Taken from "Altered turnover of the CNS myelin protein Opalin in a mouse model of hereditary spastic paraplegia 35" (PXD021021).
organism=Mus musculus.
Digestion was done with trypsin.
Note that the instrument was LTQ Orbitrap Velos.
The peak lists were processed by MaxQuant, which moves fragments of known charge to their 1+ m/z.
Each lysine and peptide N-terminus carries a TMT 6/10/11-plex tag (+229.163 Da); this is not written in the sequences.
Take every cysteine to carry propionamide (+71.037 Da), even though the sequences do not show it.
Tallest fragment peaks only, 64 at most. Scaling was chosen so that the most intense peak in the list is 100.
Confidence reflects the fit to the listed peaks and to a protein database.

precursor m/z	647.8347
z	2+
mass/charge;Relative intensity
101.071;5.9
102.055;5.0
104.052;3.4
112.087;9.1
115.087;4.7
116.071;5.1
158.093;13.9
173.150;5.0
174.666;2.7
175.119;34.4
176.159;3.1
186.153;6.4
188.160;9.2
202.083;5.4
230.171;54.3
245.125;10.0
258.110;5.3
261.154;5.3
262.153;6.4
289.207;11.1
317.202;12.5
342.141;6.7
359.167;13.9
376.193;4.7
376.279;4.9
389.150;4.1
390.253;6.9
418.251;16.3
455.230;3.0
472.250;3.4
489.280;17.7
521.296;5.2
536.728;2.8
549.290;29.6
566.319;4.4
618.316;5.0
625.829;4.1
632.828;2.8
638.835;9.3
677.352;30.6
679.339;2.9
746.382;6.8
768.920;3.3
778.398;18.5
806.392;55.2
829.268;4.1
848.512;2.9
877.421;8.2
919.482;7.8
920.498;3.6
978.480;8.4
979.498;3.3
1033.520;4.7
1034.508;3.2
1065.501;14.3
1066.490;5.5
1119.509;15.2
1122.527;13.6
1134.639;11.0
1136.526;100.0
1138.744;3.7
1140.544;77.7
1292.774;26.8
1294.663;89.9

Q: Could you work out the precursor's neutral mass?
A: Mass (neutral) 1293.655 Da, computed as (m/z − 1.00728) × 2.

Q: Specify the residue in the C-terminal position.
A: R, arginine.

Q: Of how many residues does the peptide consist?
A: It contains 9 residues.

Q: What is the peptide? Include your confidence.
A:
* STMQELNSR - 99%

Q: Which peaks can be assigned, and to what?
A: 101.071 imm Q; 102.055 imm E; 104.052 imm M; 112.087 imm R-NH3; 158.093 y1-NH3; 175.119 y1; 230.171 cleaved tag; 245.125 y2-NH3; 262.153 y2; 289.207 a1; 317.202 b1; 359.167 y3-NH3; 376.193 y3; 389.150 internal MQE; 390.253 a2; 418.251 b2; 472.250 y4-NH3; 489.280 y4; 521.296 a3; 549.290 b3; 618.316 y5; 638.835 precursor-H2O^2; 677.352 b4; 746.382 y6; 778.398 a5; 806.392 b5; 877.421 y7; 919.482 b6; 978.480 y8; 1033.520 b7; 1294.663 precursor

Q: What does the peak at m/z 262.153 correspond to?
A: m/z 262.153 is y2: the last 2 residues (SR), charge 1+.

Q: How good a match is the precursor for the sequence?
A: The expected m/z is 647.8348, making the error -0.1 ppm.

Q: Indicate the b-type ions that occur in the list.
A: b1, b2, b3, b4, b5, b6 and b7.